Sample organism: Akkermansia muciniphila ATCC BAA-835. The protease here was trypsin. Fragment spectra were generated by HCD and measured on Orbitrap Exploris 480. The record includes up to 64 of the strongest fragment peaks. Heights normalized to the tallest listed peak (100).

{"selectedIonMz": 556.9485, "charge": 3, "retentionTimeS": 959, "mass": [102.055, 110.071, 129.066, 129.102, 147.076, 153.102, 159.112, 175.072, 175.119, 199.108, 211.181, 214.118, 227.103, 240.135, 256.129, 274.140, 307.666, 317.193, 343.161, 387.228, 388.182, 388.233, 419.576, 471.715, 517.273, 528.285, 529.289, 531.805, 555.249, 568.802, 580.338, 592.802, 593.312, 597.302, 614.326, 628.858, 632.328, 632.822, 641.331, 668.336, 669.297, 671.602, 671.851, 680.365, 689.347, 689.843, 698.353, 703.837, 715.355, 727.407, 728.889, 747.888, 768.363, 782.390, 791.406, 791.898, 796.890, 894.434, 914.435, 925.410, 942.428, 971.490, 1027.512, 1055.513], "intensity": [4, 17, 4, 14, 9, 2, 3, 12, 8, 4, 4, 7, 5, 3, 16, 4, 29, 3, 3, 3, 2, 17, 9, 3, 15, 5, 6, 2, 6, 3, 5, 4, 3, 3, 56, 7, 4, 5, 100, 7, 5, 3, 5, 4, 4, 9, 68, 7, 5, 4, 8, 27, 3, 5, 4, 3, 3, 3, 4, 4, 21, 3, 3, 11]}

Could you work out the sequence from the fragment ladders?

For the precursor at m/z 556.9485 in charge state 3+, the neutral mass is 1667.824 Da.

In the y series, reading runs from the C-terminus and begins at water plus a proton (19.018):
y1 175.119: +156.101 = R
y3 317.193: +142.074 = maybe A + A
y4 388.233: +71.040 = A
y5 517.273: +129.040 = E
y6 614.326: +97.053 = P
y7 727.407: +113.081 = L/I
Going from the last y ion to the whole peptide (MH+): 941.42 = a gap of unknown composition

b series, read from the N-terminus, beginning at a proton (1.007):
b2 175.072: +174.065 = tentatively A + C, or S + S, order unknown
b3 274.140: +99.068 = V
b4 388.182: +114.042 = N
b 698.353: +310.171 = a gap of unknown composition
b 942.428: +244.075 = tentatively D + E, or M(+15.99) + P, order unknown
b 1055.513: +113.085 = L/I

Partial sequence: [gap 174.065]VN[gap 310.171][gap 244.075]LPEA[gap 142.074]R. L stands for leucine or isoleucine, which have the same mass.

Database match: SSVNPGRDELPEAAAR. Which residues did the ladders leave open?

SS weighs 174.064, for the gap of 174.065.
PGR weighs 310.175, for the gap of 310.171.
DE weighs 244.070, for the gap of 244.075.
AA weighs 142.074, for the gap of 142.074.
The peptide's calculated mass is 1667.823 Da.

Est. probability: 99%
Assignments:
102.055  imm. E
147.076  a2
175.072  b2
175.119  y1
199.108  PE-CO internal
214.118  VN internal
227.103  PE internal
256.129  b3-H2O
274.140  b3
307.666  y6²⁺
317.193  y3
343.161  EAAA internal
388.182  b4
388.233  y4
471.715  b9²⁺
517.273  y5
555.249  PGRDE internal
592.802  y11²⁺
597.302  y6-NH3
614.326  y6
632.328  y12-H2O²⁺
632.822  y12-NH3²⁺
641.331  y12²⁺
668.336  PGRDEL internal
689.347  y13-H2O²⁺
689.843  y13-NH3²⁺
698.353  b7
703.837  b14-NH3²⁺
727.407  y7
747.888  y14²⁺
782.390  y15-H2O²⁺
791.406  y15²⁺
914.435  a9
925.410  b9-NH3
942.428  b9
1027.512  a10
1055.513  b10